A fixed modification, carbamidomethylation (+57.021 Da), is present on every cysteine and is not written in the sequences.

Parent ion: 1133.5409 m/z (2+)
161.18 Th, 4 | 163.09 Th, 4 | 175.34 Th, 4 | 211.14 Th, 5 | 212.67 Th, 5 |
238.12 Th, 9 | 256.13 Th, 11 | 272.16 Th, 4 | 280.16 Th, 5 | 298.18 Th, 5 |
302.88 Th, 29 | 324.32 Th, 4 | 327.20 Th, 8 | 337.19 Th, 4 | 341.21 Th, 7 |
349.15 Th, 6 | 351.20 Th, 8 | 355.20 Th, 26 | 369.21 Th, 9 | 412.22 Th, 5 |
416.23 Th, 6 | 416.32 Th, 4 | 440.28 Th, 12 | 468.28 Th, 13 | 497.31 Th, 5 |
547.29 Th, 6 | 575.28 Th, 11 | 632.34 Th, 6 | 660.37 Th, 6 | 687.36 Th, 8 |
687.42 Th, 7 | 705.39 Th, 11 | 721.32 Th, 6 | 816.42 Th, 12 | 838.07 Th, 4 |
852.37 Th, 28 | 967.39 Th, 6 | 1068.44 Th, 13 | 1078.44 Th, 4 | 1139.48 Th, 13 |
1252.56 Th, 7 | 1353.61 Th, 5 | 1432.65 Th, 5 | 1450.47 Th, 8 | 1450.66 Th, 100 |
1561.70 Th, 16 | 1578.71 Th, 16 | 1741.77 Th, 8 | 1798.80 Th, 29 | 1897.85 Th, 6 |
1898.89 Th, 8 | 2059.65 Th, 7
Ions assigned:
b2 211.14
int. PSA-H2O 238.12
int. PSA 256.13
b3-H2O 280.16
b3 298.18
a4 341.21
int. GYQ 349.15
b4-H2O 351.20
int. PSAV 355.20
b4 369.21
int. PSAVG 412.22
a5 440.28
b5 468.28
int. PSAVGY 575.28
y6 721.32
b8 816.42
y7 852.37
y8 967.39
y9 1068.44
y10 1139.48
y11 1252.56
y12 1353.61
y13-H2O 1432.65
y13 1450.66
y14-NH3 1561.70
y14 1578.71
y15 1741.77
y16 1798.80
y17 1897.85
Assignment: IPSAVGYQPTLATDMGTMQER - very strong
Modifications: none; Chemical formula: C96H156N26O33S2; Precursor error: -4.3 ppm; Cleavages seen: 14 of 20; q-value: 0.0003; Source protein: ATP synthase F(1) complex catalytic subunit beta, mitochondrial (Atp5f1b, P56480); Protein positions: 325-345; Organism: Mus musculus; Neutral mass: 2265.067 Da; Order not fixed by the main ion series: I1-P2, G16-R21

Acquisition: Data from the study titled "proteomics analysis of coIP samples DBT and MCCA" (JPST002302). Sample: Mus musculus. Sample details: treatment: anti-DBT antibody pull-down. The proteins underwent trypsin digestion. Acquisition: HCD on Q Exactive.